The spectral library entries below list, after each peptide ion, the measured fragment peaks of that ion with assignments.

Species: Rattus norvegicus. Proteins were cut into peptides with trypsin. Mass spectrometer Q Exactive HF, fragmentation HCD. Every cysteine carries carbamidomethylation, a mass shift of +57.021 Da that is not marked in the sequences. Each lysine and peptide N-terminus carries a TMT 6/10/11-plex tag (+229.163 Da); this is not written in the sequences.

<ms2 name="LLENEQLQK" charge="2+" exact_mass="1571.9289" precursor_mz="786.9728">
<mzs>101.072 107.968 110.072 120.081 136.076 173.150 175.119 176.160 188.160 230.171 230.197 248.181 284.124 304.304 315.259 343.255 376.275 428.349 456.338 457.350 463.311 504.337 529.967 557.224 585.384 617.422 667.439 672.416 699.424 716.363 722.419 745.481 754.476 758.461 759.461 765.412 765.926 766.400 777.975 778.468 779.450 794.439 828.473 829.470 829.954 838.482 874.523 893.988 956.532 988.567 1069.610 1117.598 1197.672 1215.680 1230.702 1247.654 1310.673 1311.700 1343.774 1414.788 1415.819 1416.800 1418.815 1419.792</mzs>
<intensities>123 73 161 117 320 52 154 50 57 1000 57 504 87 92 208 589 537 54 267 56 96 203 79 66 256 98 97 134 113 74 78 116 210 122 211 65 59 59 84 393 77 124 142 160 158 77 74 233 146 190 130 163 105 68 222 50 158 53 99 135 351 369 297 109</intensities>
<label>"imm Q" "" "" "" "" "" "" "" "" "tag ion" "" "" "" "" "a1" "b1" "y1" "a2" "b2" "" "" "y2" "" "" "b3" "y3" "" "" "b4" "" "" "y4" "" "" "" "" "" "" "prec-H2O^2" "prec-NH3^2" "" "" "b5" "" "" "" "y5" "" "b6" "y6" "b7" "y7" "b8" "" "y8" "" "" "" "" "" "" "" "" ""</label>
</ms2>
Probability correct: 99%